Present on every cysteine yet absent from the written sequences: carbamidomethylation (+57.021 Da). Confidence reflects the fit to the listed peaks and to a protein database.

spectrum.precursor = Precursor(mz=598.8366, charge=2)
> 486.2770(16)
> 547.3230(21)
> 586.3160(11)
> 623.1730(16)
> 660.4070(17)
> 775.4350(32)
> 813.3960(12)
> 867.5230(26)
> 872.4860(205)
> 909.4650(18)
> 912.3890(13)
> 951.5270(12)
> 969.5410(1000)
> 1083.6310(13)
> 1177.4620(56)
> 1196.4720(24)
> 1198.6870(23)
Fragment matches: y5 547.3230, y6 660.4070, y7 775.4350, y8 872.4860, b9 909.4650, y9-18 951.5270, y9 969.5410
Interpretation: LNPPDLATSLR - 99%
Modified residues: none | Observed mass: 1195.659 Da | Order taken from the database: L1-N2, A7-S9, L10-R11

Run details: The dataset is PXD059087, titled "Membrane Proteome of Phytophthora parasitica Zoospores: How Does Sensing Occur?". The sample was taken from Phytophthora nicotianae. Experimental condition: material: zoospore flagella membrane fraction; time: zoospore stage; medium: V8 liquid medium, then 2% water agar for 7 days, zoospores released in water; extract: membrane-enriched (Mem-PER), SDS-PAGE gel band in-gel tryptic digest. Cleaved with trypsin. Instrument = timsTOF Pro.